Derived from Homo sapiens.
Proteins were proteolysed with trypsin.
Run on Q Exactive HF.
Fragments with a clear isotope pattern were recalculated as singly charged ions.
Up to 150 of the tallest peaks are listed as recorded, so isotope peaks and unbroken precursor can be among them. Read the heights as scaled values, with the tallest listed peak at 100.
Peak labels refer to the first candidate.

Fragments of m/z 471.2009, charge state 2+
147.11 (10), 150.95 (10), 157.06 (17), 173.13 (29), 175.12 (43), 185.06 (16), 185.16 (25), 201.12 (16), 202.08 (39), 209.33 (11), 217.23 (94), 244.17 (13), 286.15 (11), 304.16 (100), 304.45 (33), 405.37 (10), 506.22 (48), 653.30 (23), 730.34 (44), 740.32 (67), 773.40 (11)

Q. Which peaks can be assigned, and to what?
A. 175.12 is y1 +R | 304.16 is y2 +E | 506.22 is y4 +SD | 653.30 is y5 +F | 740.32 is y6 +S | 202.08 is b2 +SN | 286.15 is y2-H2O | 185.06 is b2-NH3

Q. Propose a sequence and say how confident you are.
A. SNSFSDER
Certainty: secure